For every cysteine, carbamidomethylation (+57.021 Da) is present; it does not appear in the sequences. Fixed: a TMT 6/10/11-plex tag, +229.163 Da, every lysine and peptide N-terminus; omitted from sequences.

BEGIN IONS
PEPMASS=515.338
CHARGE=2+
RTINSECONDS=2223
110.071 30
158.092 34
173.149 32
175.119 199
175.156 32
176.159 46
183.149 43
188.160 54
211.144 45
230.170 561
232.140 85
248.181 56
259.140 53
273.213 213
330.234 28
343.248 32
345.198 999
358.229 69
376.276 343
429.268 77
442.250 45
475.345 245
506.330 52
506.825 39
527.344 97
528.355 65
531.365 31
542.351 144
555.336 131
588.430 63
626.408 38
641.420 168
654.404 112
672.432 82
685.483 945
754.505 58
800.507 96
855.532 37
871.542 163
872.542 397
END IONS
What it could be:
1. QAIVLTR - 90%
Mods: only the fixed ones
Explained intensity: 25%
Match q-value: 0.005
Species: Mus musculus
Measured neutral mass: 1028.661 Da
Residues whose order the peaks leave open: none
Fragment ions:
  158.092 y(1)-NH3
  175.119 y(1)
  230.170 tag ion
  259.140 y(2)-NH3
  330.234 a(1)
  358.229 b(1)
  429.268 b(2)
  506.330 prec-H2O^2
  506.825 prec-NH3^2
  542.351 b(3)
  641.420 b(4)
  754.505 b(5)

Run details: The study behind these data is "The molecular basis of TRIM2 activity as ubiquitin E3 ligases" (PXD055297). Organisms in this study: Homo sapiens and Mus musculus. Lysis, reduction/alkylation, SP3 trypsin digestion, TMT isobaric labelling, pooling, offline high pH reversed-phase fractionation; nanoLC C18 with DDA on Orbitrap Fusion Lumos, positive mode. Conditions of this sample: method: TMT isobaric labelling, high pH reversed-phase fractionation, nanoLC-MS/MS DDA; fraction: fraction 11. The proteins underwent trypsin digestion. Method used for fragmentation: HCD.